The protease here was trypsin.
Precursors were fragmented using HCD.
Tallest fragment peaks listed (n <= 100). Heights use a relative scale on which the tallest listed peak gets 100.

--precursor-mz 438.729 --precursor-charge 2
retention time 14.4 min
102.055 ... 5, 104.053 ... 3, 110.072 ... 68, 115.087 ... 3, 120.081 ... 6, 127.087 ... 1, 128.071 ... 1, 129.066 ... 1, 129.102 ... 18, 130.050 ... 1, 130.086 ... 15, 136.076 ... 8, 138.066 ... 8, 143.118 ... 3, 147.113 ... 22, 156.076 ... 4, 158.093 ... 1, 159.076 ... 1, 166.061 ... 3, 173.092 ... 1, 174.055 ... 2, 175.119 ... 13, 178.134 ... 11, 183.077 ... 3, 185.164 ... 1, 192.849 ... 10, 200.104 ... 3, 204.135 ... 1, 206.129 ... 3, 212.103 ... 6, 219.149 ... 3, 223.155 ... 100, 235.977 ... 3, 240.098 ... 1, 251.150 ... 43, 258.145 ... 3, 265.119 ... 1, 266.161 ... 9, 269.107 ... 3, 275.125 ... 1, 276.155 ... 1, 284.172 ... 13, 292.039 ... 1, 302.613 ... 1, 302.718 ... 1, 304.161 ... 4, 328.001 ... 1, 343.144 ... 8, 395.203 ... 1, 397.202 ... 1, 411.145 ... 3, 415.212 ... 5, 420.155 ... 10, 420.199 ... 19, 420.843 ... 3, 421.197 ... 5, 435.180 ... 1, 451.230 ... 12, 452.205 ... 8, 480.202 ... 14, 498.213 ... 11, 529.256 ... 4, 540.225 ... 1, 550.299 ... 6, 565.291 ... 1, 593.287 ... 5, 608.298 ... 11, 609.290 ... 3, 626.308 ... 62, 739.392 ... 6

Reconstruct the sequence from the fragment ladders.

Charge 2+ and m/z 438.729 put the neutral mass of the precursor at 875.443 Da.

Reading the y ions from the C-terminus, with water plus a proton (19.018) as the start:
y1 147.113: +128.095 = K
y2 284.172: +137.059 = H
y3 415.212: +131.040 = M
y4 529.256: +114.044 = N
y5 626.308: +97.052 = P
y6 739.392: +113.084 = L/I
Gap between the last y ion and the whole peptide (MH+): 137.06 = H

b series, read from the N-terminus, starting from a proton (1.007):
b2 251.150: +250.143 = tentatively H + L/I, order unknown
b ion 593.287: +342.137 = a gap of unknown composition
What is left from the last b ion to MH+ less water: 265.15 = tentatively H + K, order unknown

The matching peptide is HIPNMHK; 875.444 Da is its calculated mass. Telling L from I takes more than these masses.

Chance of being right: 0.99
Peak labels:
immonium M: 104.053
immonium H: 110.072
y1-H2O: 129.102
y1-NH3: 130.086
y1: 147.113
internal PN: 212.103
a2: 223.155
b2: 251.150
y2-H2O: 266.161
internal MH: 269.107
y2: 284.172
internal PNM: 343.144
y3-H2O: 397.202
y3: 415.212
internal PNMH: 480.202
y4: 529.256
a5: 565.291
b5: 593.287
y5: 626.308
y6: 739.392